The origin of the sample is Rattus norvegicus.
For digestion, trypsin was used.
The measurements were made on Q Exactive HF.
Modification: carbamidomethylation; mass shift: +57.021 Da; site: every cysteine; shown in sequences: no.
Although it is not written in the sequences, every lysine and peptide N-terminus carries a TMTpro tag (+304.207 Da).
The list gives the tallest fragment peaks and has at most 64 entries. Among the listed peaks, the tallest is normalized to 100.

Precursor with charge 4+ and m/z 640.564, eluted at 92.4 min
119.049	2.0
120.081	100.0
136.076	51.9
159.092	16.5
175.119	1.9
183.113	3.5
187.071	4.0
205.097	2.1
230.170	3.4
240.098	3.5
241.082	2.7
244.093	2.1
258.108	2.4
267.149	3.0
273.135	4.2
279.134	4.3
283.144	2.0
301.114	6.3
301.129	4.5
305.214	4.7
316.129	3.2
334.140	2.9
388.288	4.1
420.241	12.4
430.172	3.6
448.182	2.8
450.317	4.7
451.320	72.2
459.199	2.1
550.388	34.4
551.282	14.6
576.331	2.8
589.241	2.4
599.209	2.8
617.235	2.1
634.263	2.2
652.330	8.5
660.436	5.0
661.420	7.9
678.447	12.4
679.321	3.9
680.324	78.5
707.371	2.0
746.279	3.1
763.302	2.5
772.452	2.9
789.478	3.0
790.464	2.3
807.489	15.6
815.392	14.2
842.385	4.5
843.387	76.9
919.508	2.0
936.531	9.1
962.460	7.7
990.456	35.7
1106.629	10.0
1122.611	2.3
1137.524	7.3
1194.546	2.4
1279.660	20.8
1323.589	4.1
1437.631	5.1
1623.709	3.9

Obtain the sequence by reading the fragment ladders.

Precursor neutral mass is 2558.227 Da (m/z 640.564, charge state 4+).

y ladder, starting at 19.018 for water plus a proton, read from the C-terminus:
y1 451.320: +432.302 = K(+304.21)
y2 550.388: +99.068 = V
y3 678.447: +128.059 = Q
y4 807.489: +129.042 = E
y5 936.531: +129.042 = E
y6 1122.611: +186.080 = W
Last y ion to MH+: 1436.62 = a gap, not read here

Take a proton (1.007) as the start and read the b series from the N-terminus:
b1 420.241: +419.234 = D with the terminal +304.21
b2 551.282: +131.041 = M
b3 680.324: +129.042 = E
b4 843.387: +163.063 = Y
b5 990.456: +147.069 = F
b6 1137.524: +147.068 = F
b7 1194.546: +57.022 = G
b8 1323.589: +129.043 = E
b9 1437.631: +114.042 = N
b10 1623.709: +186.078 = W

The matching sequence is DMEYFFGENWEEQVK, which has a calculated mass of 2558.228 Da.

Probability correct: 99%
Fragment matches:
| m/z | ion |
|---|---|
| 120.081 | imm F |
| 680.324 | b3+ |
| 843.387 | b4+ |
| 451.320 | y1+ |
| 136.076 | imm Y |
| 990.456 | b5+ |
| 550.388 | y2+ |
| 159.092 | imm W |
| 807.489 | y4+ |
| 551.282 | b2+ |
| 815.392 | a4+ |
| 420.241 | b1+ |
| 678.447 | y3+ |
| 936.531 | y5+ |
| 652.330 | a3+ |
| 661.420 | y3-NH3+ |
| 962.460 | a5+ |
| 1137.524 | b6+ |
| 301.114 | int. GEN |
| 1437.631 | b9+ |
| 660.436 | y3-H2O+ |
| 305.214 | tag ion |
| 301.129 | int. NW |
| 273.135 | int. NW-CO |
| 1323.589 | b8+ |
| 187.071 | int. GE |
| 1623.709 | b10+ |
| 430.172 | int. ENW |
| 240.098 | int. EQ-H2O |
| 316.129 | int. WE |
| 789.478 | y4-H2O+ |
| 334.140 | int. FGE |
| 448.182 | int. FGEN |
| 1194.546 | b7+ |
| 258.108 | int. EQ |
| 1122.611 | y6+ |
| 790.464 | y4-NH3+ |
| 205.097 | int. FG |
| 244.093 | int. EN |
| 919.508 | y5-NH3+ |